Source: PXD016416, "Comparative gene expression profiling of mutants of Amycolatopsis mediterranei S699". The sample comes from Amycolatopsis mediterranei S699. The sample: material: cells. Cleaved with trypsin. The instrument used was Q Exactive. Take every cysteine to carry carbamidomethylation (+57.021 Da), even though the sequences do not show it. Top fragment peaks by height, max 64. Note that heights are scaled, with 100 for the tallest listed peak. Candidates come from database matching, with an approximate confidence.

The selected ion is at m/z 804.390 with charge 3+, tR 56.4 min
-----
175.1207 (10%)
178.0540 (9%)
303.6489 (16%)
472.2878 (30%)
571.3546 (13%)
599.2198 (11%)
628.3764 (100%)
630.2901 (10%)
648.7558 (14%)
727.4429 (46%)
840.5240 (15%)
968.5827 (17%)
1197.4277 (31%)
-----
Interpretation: CFTTQEDADEVFGALVGVPLSR
P(correct): 90%
Calculated mass: 2410.1475 Da
Intensity explained: 81%
Cleavages seen: 8 of 21
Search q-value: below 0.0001
Protein match: Peptidase/hydrolase (RAM_25245, A0A9R0NZG3)
Protein positions: 149-170
Taxon: Amycolatopsis mediterranei
Measured neutral mass: 2410.148 Da
Order not fixed by the main ion series: C1-E10, V11-F12, G13-A14, P19-S21
Ion assignments: {"175.1207": "y(1) +R", "472.2878": "y(4) +PLS", "571.3546": "y(5) +V", "628.3764": "y(6) +G", "727.4429": "y(7) +V", "840.5240": "y(8) +L", "968.5827": "y(10) +GA", "1197.4277": "b(10)"}